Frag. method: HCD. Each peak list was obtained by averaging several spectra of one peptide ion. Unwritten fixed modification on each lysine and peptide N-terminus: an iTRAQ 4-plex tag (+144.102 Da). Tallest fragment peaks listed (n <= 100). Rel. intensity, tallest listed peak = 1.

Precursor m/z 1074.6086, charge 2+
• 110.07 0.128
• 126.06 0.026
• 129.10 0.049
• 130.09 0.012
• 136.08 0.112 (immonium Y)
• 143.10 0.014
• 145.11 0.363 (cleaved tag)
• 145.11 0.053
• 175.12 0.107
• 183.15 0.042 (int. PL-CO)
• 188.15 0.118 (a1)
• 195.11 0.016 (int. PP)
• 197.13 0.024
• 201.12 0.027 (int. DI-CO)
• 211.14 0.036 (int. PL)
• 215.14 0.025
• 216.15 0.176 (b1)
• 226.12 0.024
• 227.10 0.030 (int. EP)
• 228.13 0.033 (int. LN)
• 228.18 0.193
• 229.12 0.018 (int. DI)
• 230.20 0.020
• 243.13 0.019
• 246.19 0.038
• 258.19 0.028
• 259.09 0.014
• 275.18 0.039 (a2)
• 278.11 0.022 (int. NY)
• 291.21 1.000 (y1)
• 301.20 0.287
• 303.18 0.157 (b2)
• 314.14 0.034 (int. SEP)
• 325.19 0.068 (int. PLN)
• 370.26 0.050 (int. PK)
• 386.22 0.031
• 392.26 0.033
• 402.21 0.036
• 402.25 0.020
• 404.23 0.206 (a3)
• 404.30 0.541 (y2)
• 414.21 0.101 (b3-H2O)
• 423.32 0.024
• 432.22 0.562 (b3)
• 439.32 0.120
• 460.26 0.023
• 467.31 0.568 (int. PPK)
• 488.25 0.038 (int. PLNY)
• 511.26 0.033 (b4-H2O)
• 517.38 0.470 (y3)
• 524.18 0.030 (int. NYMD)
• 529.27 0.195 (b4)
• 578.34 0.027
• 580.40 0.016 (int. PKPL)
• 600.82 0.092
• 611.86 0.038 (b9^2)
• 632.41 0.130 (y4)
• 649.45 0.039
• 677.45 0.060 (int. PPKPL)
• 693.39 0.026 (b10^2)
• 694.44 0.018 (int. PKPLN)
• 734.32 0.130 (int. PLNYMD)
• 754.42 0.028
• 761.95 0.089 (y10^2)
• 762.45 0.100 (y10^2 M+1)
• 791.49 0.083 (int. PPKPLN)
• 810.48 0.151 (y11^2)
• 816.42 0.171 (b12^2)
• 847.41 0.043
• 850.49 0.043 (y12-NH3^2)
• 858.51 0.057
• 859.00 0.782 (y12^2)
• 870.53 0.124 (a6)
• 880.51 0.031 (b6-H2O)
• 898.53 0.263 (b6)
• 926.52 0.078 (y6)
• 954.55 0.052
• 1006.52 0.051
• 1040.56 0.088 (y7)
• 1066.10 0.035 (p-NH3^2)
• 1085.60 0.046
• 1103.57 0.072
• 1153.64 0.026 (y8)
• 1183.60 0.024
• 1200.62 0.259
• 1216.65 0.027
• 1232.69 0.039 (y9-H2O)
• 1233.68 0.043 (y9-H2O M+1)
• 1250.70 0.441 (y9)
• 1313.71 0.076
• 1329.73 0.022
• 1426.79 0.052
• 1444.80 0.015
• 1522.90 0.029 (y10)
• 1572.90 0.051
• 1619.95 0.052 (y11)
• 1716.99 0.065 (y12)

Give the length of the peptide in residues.
15 residues.

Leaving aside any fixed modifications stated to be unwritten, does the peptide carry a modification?
No, there is none to report.

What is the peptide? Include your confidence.
ASEPPKPLNYMDILK
Match confidence: very strong

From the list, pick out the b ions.
b1, b2, b3, b4, b6, b9, b10 and b12.